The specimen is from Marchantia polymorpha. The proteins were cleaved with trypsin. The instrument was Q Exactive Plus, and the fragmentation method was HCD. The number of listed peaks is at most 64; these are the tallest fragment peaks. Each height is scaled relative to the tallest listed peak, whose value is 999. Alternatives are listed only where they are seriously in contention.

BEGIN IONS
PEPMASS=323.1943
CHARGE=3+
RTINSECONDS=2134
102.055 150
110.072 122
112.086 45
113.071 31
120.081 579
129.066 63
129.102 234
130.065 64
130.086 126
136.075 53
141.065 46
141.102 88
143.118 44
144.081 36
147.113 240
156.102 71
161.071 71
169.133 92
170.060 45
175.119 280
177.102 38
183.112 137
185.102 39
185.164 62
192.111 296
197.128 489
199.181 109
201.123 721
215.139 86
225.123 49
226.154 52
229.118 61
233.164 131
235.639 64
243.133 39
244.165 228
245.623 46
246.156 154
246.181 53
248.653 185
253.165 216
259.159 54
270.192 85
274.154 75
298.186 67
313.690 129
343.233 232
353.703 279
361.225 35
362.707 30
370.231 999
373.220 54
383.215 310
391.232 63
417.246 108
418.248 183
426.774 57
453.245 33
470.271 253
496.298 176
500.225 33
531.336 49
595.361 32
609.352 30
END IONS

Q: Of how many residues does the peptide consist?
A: 8 amino acid residues.

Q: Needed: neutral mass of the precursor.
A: 966.561 Da, the result of (m/z minus 1.00728) times 3.

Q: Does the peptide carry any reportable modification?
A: No reportable modification.

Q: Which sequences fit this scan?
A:
1. DIIRPPTR: very high, 99%

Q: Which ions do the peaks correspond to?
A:
112.09	immonium R-NH3
175.12	y1
201.12	a2
229.12	b2
235.64	y4^2
313.69	y5^2
361.23	y6-H2O^2
370.23	y6^2
373.22	y3
426.77	y7^2
453.25	y4-NH3
470.27	y4
595.36	b5
609.35	y5-NH3

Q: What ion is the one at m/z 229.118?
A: m/z 229.118, ion b2, the first 2 residues (DI), charge 1+.

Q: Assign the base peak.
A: The ion y6^2 gives the peak at m/z 370.231; it corresponds to the last 6 residues (IRPPTR), charge 2+.

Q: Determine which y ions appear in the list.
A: y1, y3, y4, y5, y6 and y7.